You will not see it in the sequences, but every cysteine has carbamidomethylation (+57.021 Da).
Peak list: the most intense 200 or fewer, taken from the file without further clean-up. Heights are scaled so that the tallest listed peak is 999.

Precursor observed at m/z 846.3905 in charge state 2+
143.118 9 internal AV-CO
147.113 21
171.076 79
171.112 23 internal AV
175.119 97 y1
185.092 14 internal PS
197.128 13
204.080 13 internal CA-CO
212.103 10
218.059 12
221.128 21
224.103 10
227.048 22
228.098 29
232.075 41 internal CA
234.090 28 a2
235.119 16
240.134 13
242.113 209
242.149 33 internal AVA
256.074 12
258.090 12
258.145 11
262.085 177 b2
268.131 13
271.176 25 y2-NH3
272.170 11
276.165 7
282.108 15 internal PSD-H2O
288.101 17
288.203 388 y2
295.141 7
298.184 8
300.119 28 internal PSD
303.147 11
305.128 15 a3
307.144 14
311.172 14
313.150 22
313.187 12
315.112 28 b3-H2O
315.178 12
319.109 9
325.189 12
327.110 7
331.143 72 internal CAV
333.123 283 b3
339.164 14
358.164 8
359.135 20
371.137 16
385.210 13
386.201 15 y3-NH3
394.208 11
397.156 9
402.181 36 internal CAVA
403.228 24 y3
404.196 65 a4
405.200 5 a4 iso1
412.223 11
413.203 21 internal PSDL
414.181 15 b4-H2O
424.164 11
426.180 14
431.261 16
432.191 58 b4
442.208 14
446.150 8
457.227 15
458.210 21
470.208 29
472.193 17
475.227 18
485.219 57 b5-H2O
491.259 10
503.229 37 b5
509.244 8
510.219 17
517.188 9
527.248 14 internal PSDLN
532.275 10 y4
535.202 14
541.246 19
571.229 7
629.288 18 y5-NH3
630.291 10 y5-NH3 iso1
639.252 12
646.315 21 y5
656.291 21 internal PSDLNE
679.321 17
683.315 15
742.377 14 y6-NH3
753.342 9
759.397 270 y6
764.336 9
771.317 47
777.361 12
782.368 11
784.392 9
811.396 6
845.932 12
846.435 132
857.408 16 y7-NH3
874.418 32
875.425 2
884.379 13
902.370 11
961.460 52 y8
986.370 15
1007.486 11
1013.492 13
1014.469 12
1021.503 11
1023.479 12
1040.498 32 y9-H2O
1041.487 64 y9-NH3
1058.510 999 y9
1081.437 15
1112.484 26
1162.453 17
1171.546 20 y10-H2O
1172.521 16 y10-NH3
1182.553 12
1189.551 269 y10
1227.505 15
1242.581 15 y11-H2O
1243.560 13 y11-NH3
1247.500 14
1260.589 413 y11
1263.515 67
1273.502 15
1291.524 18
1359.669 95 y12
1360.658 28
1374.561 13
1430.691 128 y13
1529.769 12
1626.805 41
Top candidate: TCAVAMPSDLNEDIR
Conf.: near certain
Other possibilities: -
Modified residues: only the fixed ones; Chemical formula: C68H114N20O26S2; Error: +0.6 ppm; Explained intensity: 70%; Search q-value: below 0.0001; Measured neutral mass: 1690.766 Da

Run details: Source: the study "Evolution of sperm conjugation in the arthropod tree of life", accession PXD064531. Sample conditions: organism: Cuerna striata; material: spermatostyles (pooled from several males); extract: SDS-PAGE gel slice, in-gel tryptic digest; fraction: gel slice 2. Digestion was done with trypsin. Measurements were performed with Orbitrap Fusion Lumos as the instrument.